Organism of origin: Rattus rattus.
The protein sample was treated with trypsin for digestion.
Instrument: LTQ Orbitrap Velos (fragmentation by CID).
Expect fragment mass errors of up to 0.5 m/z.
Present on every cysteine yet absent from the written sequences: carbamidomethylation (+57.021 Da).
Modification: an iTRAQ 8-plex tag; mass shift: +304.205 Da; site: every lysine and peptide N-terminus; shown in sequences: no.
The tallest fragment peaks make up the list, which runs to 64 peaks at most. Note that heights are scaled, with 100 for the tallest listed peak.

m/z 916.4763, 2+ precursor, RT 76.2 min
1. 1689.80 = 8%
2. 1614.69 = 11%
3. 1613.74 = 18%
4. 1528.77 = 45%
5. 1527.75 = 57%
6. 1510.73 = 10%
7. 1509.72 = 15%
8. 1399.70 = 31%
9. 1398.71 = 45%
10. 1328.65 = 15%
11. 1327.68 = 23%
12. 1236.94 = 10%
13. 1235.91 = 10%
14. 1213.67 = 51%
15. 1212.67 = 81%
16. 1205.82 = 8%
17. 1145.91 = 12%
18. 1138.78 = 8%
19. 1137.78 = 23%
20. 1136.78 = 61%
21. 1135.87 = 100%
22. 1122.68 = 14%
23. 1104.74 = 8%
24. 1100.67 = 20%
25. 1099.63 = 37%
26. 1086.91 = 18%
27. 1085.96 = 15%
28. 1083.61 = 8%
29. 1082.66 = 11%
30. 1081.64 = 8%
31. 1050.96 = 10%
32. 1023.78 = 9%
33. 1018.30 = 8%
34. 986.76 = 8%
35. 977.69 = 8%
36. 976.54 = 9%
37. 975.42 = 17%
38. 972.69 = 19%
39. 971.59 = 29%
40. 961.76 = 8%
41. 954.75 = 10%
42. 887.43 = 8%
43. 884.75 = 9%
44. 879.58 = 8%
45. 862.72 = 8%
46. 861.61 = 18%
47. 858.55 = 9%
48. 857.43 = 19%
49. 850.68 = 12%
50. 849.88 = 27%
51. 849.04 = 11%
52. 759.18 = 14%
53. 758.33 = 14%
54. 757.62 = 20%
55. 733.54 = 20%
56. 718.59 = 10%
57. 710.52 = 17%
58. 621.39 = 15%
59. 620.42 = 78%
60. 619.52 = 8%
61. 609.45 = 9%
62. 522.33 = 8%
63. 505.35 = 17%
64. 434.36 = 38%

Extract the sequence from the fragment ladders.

The precursor ion at m/z 916.4763 carries charge 2+, so its neutral mass is 1830.938 Da.

From the C-terminus, the y series, with water plus one proton (19.018) as its origin:
y 522.33: +503.31 = a mass that would fit A + K(+304.21)
y 609.45: +87.12 = S
y 710.52: +101.07 = T
y 857.43: +146.91 = F
y 971.59: +114.16 = N
y 1099.63: +128.04 = Q
y 1212.67: +113.04 = L/I
y 1327.68: +115.01 = D
y 1398.71: +71.03 = A
Spacing between the final y ion and MH+: 433.24 = E with the terminal +304.21

b ladder as read from the N-terminus, with a proton (1.007) as the base:
b1 434.36: +433.35 = E with the terminal +304.21
b2 505.35: +70.99 = A
b3 620.42: +115.07 = D
b4 733.54: +113.12 = L/I
b5 861.61: +128.07 = Q
b6 975.42: +113.81 = N
b7 1122.68: +147.26 = F

Together the steps give EADLQNFTS[gap 503.31], with each open stretch written as its mass. I and L are not distinguished.

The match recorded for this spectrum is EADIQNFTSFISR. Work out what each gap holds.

FISR accounts for the 503.31 gap (calc. 503.286).
Calculated mass 1830.942 Da; observed 1830.938 Da.

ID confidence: secure
Fragment matches: 434.36: b1 | 505.35: b2 | 522.33: y4 | 609.45: y5 | 620.42: b3 | 621.39: b3 isotope | 710.52: y6 | 733.54: b4 | 857.43: y7 | 858.55: y7 isotope | 861.61: b5 | 862.72: b5 isotope | 971.59: y8 | 972.69: y8 isotope | 975.42: b6 | 976.54: b6 isotope | 1081.64: y9-H2O | 1082.66: y9-NH3 | 1083.61: y9-NH3 isotope | 1099.63: y9 | 1100.67: y9 isotope | 1104.74: b7-H2O | 1122.68: b7 | 1205.82: b8-H2O | 1212.67: y10 | 1213.67: y10 isotope | 1327.68: y11 | 1328.65: y11 isotope | 1398.71: y12 | 1399.70: y12 isotope